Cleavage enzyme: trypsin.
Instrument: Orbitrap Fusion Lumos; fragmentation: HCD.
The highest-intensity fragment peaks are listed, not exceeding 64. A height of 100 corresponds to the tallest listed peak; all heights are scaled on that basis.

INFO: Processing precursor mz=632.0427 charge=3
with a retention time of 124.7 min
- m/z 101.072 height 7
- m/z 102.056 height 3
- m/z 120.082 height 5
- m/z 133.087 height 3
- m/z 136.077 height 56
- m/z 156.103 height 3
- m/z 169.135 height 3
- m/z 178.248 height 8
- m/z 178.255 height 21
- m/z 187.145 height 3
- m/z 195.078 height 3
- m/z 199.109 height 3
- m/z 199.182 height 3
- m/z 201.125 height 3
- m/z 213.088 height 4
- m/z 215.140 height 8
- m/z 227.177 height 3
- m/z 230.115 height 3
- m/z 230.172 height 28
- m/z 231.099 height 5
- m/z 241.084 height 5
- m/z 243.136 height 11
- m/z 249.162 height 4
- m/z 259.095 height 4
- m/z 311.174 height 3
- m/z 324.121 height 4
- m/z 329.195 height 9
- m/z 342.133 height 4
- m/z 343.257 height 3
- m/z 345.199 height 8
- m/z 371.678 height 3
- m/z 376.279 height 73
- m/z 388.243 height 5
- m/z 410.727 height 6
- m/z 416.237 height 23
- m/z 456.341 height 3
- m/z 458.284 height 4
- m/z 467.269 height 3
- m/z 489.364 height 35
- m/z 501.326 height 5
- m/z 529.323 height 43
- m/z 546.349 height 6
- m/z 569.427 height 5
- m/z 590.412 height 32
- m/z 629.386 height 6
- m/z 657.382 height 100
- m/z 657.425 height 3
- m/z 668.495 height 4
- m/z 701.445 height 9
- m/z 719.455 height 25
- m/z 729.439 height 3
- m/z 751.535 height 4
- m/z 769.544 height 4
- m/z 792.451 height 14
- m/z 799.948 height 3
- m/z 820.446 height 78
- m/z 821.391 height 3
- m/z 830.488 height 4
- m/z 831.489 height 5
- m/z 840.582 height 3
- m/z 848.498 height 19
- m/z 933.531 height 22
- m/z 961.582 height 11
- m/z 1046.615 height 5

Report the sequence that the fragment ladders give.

In neutral form, the 3+ precursor at m/z 632.0427 has a mass of 1893.106 Da.

Take water plus a proton (19.018) as the start and read the y series from the C-terminus:
y1 376.279: +357.261 = K(+229.16)
y2 489.364: +113.085 = L/I
y3 590.412: +101.048 = T
y4 719.455: +129.043 = E
y5 848.498: +129.043 = E
y6 961.582: +113.084 = L/I
End of the y ladder to MH+: 932.53 = unidentified residues

b ions in order from the N-terminus, measured from a proton (1.007):
b1 345.199: +344.192 = D with the terminal +229.16
b2 416.237: +71.038 = A
b3 529.323: +113.086 = L/I
b4 657.382: +128.059 = Q
b5 820.446: +163.064 = Y
b6 933.531: +113.085 = L/I
b7 1046.615: +113.084 = L/I

The spectrum is assigned to (tmt)-DAIQYILEETLK(tmt), calculated mass 1893.086 Da. Note that the steps do not separate L from I.

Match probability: 99%
Fragment matches:
657.382  b4
820.446  b5
376.279  y1
136.077  immonium Y
529.323  b3
489.364  y2
590.412  y3
230.172  tag ion
719.455  y4
416.237  b2
933.531  b6
848.498  y5
792.451  a5
243.136  internal-LE
961.582  y6
701.445  y4-18
215.140  internal-TL
345.199  b1
101.072  immonium Q
629.386  a4
241.084  internal-EE-18
388.243  a2
831.489  y5-18 isotope
231.099  internal-ET
1046.615  b7
501.326  a3
830.488  y5-18
213.088  internal-ET-18
259.095  internal-EE
187.145  internal-TL-28
227.177  internal-IL
199.182  internal-IL-28
102.056  immonium E